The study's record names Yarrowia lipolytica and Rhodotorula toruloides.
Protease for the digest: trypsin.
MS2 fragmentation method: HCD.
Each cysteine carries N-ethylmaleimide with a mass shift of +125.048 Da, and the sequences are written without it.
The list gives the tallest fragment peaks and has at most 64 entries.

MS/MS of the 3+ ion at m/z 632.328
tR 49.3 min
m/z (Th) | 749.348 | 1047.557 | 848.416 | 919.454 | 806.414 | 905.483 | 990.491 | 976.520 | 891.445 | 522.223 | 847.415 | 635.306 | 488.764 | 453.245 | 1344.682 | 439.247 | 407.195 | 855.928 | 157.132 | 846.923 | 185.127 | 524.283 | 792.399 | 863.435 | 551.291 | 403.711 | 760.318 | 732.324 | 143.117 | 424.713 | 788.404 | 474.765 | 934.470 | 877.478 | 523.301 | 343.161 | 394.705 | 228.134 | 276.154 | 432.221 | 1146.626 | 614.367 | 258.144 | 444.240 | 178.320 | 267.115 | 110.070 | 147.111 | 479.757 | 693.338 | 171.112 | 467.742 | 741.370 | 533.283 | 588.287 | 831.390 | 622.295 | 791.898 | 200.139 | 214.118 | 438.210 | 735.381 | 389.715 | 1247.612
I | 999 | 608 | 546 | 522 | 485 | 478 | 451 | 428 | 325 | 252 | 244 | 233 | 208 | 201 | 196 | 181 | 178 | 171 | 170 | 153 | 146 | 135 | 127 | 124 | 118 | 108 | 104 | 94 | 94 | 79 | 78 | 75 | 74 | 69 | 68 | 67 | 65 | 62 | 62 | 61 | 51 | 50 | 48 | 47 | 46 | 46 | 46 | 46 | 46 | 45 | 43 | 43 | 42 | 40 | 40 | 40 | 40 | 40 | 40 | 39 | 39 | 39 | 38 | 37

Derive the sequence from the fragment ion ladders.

The precursor ion at m/z 632.328 carries charge 3+, so its neutral mass is 1893.962 Da.

For the y series, read from the C-terminus and start from water plus a proton (19.018):
y1 147.111: +128.093 = K
y2 276.154: +129.043 = E
y3 407.195: +131.041 = M
y4 522.223: +115.028 = D
y5 635.306: +113.083 = L/I
y6 749.348: +114.042 = N
y7 848.416: +99.068 = V
y8 919.454: +71.038 = A
y9 990.491: +71.037 = A
y(n) 1344.682: +354.191 = an open gap
Last y ion to whole peptide (MH+): 550.29 = an open gap

b series, N-terminal residue first, counted from a proton (1.007):
b2 185.127: +184.120 = a gap that may be A + L/I (this step gives no order)
b(n) 551.291: +366.164 = an open gap
b(n) 735.381: +184.090 = a gap that may be P + S (this step gives no order)
b(n) 806.414: +71.033 = A
b(n) 905.483: +99.069 = V
b(n) 976.520: +71.037 = A
b(n) 1047.557: +71.037 = A
b(n) 1146.626: +99.069 = V

These singly charged ions give only part of the sequence: [184.120][366.164][184.090]AVAAVNLDMEK. I and L are not distinguished.

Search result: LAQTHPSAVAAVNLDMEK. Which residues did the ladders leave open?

The gap of 184.120 is LA, calculated 184.121.
The gap of 366.164 is QTH, calculated 366.165.
The gap of 184.090 is PS, calculated 184.085.
The whole peptide comes to 1893.962 Da, against 1893.962 measured.

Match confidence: 0.99
Peak assignments: 110.070 immonium H | 143.117 int(AV-CO) | 147.111 y1 | 157.132 a2 | 171.112 int(AV) | 185.127 b2 | 200.139 int(NL-CO) | 214.118 int(VN) | 228.134 int(NL) | 258.144 y2-H2O | 276.154 y2 | 343.161 int(NLD) | 394.705 b8-H2O++ | 403.711 b8++ | 407.195 y3 | 424.713 y7++ | 438.210 int(AQTH) | 444.240 b9-H2O++ | 453.245 b9++ | 479.757 b10-H2O++ | 488.764 b10++ | 522.223 y4 | 523.301 a5 | 524.283 b11++ | 533.283 b5-H2O | 551.291 b5 | 635.306 y5 | 732.324 y6-NH3 | 735.381 b7 | 741.370 y14++ | 749.348 y6 | 788.404 b8-H2O | 791.898 y15++ | 806.414 b8 | 831.390 y7-NH3 | 846.923 y16-H2O++ | 847.415 y16-NH3++ | 848.416 y7 | 855.928 y16++ | 891.445 y17++ | 905.483 b9 | 919.454 y8 | 976.520 b10 | 990.491 y9 | 1047.557 b11 | 1146.626 b12 | 1344.682 y13